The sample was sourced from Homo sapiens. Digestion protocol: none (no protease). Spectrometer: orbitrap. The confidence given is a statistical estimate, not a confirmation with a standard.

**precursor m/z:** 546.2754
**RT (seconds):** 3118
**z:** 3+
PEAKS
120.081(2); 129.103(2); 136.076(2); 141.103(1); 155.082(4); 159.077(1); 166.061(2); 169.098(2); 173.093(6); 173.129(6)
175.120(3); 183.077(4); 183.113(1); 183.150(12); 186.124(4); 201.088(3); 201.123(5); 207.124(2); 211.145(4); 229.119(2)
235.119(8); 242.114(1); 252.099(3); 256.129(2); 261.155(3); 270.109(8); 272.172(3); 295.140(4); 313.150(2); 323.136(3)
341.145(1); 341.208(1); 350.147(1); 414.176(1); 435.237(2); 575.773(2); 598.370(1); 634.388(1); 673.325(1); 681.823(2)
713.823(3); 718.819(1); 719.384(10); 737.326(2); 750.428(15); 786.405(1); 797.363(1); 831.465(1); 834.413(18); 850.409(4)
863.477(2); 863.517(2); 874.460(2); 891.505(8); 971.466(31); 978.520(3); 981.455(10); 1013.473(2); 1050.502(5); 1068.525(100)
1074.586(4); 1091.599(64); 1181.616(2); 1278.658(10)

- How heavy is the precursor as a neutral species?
  Neutral mass = 3 × (m/z − 1.00728) = 1635.804 Da.

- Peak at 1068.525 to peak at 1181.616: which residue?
  A residue mass of 113.084, that of leucine or isoleucine (L/I), matches the observed gap of 113.091.

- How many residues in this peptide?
  15 residues long.

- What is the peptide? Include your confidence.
  EASAPIPHDGNLYPR
Confidence in the match: 99%
Lower-ranked matches: nothing close

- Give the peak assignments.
  immonium Y = 136.076, int(AP-CO) = 141.103, int(AS) = 159.077, int(AP) = 169.098, a2 = 173.093, y1 = 175.120, b2-H2O = 183.077, int(PI-CO) = 183.150, b2 = 201.088, int(PH-CO) = 207.124, int(PI) = 211.145, int(PH) = 235.119, int(SAP) = 256.129, b3-H2O = 270.109, y2 = 272.172, b4-H2O = 341.145, int(PHD) = 350.147, y3 = 435.237, y6 = 719.384, y7 = 834.413, y8 = 971.466, y9-H2O = 1050.502, y9 = 1068.525, y10 = 1181.616, y11 = 1278.658

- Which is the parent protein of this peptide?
  Syntenin-1 (SDCBP, O00560), residues 34 to 48.

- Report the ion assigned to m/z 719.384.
  The signal at m/z 719.384 is annotated y6: the last 6 residues (GNLYPR), charge 1+.